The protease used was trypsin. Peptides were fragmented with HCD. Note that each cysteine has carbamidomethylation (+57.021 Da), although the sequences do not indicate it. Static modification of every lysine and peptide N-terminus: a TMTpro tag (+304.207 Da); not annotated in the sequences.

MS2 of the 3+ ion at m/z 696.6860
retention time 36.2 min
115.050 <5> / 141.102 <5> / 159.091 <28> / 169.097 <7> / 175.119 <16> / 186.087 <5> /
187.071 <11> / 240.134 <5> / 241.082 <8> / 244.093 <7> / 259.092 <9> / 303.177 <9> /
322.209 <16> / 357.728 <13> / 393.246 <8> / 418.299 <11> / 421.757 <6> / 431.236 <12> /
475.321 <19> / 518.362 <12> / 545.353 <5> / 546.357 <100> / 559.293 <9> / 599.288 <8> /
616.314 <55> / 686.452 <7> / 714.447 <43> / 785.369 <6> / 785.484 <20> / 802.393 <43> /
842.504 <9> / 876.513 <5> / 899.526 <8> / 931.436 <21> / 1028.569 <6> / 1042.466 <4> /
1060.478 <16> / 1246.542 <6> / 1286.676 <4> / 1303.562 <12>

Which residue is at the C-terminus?
Arginine, symbol R.

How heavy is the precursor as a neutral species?
2087.036 Da, where the mass equals 3 times (m/z − 1.00728).

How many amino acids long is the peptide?
A total of 17 residues.

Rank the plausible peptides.
LGAPAAGGEEEWGQQQR, 99%

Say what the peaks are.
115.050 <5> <internal GG> / 141.102 <5> <internal AP-CO> / 159.091 <28> <imm(W)> / 169.097 <7> <internal AP> / 175.119 <16> <y1+> / 186.087 <5> <internal GQ> /
187.071 <11> <internal GE> / 240.134 <5> <internal APA> / 241.082 <8> <internal EE-H2O> / 244.093 <7> <internal GGE> / 259.092 <9> <internal EE> / 303.177 <9> <y2+> /
322.209 <16> <unassigned> / 357.728 <13> <unassigned> / 393.246 <8> <unassigned> / 418.299 <11> <b1+> / 421.757 <6> <unassigned> / 431.236 <12> <y3+> /
475.321 <19> <b2+> / 518.362 <12> <a3+> / 545.353 <5> <unassigned> / 546.357 <100> <b3+> / 559.293 <9> <y4+> / 599.288 <8> <y5-NH3+> /
616.314 <55> <y5+> / 686.452 <7> <a5+> / 714.447 <43> <b5+> / 785.369 <6> <y6-NH3+> / 785.484 <20> <b6+> / 802.393 <43> <y6+> /
842.504 <9> <b7+> / 876.513 <5> <unassigned> / 899.526 <8> <b8+> / 931.436 <21> <y7+> / 1028.569 <6> <b9+> / 1042.466 <4> <y8-H2O+> /
1060.478 <16> <y8+> / 1246.542 <6> <y10+> / 1286.676 <4> <unassigned> / 1303.562 <12> <y11+>

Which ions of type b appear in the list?
b1, b2, b3, b5, b6, b7, b8 and b9.

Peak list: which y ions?
y1, y2, y3, y4, y5, y6, y7, y8, y10 and y11.

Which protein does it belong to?
Protein HEXIM1 (HEXIM1, O94992), residues 130 to 146.

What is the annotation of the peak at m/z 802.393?
m/z 802.393 represents y6+, namely the last 6 residues (WGQQQR), charge 1+.